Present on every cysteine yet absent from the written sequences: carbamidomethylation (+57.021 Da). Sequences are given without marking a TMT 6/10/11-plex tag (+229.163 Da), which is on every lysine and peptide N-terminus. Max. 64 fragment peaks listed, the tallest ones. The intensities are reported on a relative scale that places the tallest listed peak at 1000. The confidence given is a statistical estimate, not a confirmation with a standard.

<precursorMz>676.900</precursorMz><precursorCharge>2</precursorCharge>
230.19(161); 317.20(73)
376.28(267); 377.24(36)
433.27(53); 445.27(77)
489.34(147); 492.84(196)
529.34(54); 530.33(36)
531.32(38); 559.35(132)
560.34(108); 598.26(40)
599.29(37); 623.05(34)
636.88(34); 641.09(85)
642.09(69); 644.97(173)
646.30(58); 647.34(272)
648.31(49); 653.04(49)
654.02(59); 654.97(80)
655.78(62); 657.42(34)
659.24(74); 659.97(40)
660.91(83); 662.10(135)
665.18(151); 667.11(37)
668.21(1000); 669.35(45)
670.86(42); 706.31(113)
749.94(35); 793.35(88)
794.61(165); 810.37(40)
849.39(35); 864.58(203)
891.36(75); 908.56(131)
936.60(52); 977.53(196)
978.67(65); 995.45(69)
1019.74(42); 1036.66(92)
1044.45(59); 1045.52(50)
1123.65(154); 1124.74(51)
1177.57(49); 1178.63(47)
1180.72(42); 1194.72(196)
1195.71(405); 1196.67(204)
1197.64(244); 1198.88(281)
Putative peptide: SQNFSALK
Confidence: 99%
PTMs: only the fixed ones | Molecular formula: C55[13C]8H103N13[15N]2O17 | Monoisotopic mass: 1351.7865 Da | Cleavages seen: 7 of 7 | From protein: Carboxypeptidase M (CPM, P14384) | Location: 382-389 | Taxon: Homo sapiens
Interpreted peaks: 317.20 b1, 376.28 y1, 377.24 y1 isotope, 445.27 b2, 489.34 y2, 531.32 a3, 559.35 b3, 647.34 y4, 648.31 y4 isotope, 668.21 p-H2O++, 706.31 b4, 793.35 b5, 794.61 y5, 864.58 b6, 908.56 y6, 977.53 b7, 978.67 b7 isotope, 1036.66 y7

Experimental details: Taxonomy: Homo sapiens. Experimental condition: material: bronchoalveolar lavage fluid supernatant; mixed groups: active TB pretreatment and end of treatment in one TMT set; extract: albumin and IgG depleted, C18 StageTip fractionated peptides; fraction: fraction 6. Digestion protease: trypsin. Mass spectrometer: Orbitrap Fusion Lumos. Fragmentation method: CID. The fragment scans are low resolution (about ±0.5 m/z).